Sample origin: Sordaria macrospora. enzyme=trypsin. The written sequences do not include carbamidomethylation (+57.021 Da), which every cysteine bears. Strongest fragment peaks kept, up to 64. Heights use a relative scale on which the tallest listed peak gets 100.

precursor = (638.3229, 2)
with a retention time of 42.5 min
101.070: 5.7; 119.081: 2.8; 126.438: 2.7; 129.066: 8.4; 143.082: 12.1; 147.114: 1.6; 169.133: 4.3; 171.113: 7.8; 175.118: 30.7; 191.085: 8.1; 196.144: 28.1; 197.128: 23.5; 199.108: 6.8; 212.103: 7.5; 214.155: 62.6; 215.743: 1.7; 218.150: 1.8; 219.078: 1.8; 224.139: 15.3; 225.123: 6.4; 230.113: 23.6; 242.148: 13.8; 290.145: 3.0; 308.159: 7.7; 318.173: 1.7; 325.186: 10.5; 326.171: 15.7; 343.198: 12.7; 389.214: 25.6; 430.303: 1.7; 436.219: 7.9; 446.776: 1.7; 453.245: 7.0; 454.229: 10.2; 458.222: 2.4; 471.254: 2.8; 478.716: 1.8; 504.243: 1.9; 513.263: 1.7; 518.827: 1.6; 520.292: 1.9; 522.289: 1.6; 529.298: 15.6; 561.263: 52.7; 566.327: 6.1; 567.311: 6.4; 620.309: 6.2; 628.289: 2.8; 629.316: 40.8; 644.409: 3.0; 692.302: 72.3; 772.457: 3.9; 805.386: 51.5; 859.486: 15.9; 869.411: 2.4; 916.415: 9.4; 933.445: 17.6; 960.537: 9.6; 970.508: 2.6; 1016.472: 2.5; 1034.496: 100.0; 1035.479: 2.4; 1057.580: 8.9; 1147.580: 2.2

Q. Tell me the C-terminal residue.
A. R, arginine.

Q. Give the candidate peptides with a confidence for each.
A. QITQLMGDVDR
Confidence: secure

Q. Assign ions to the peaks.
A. 101.070 [a1], 175.118 [y1], 212.103 [int(TQ-H2O)], 214.155 [a2], 224.139 [b2-H2O], 225.123 [b2-NH3], 230.113 [int(TQ)], 242.148 [b2], 290.145 [y2], 325.186 [b3-H2O], 326.171 [b3-NH3], 343.198 [b3], 389.214 [y3], 453.245 [b4-H2O], 454.229 [b4-NH3], 458.222 [y8-H2O^2+], 471.254 [b4], 504.243 [y4], 561.263 [y5], 566.327 [b5-H2O], 567.311 [b5-NH3], 629.316 [prec-H2O^2+], 692.302 [y6], 805.386 [y7], 869.411 [b8-H2O], 916.415 [y8-NH3], 933.445 [y8], 1016.472 [y9-H2O], 1034.496 [y9], 1147.580 [y10]
Probably mixed in: SMPTSGAVDLVAK (2+), giving 147.114 [y1], 218.150 [y2], 219.078 [b2], 430.303 [y4], 772.457 [y8], 859.486 [y9], 960.537 [y10]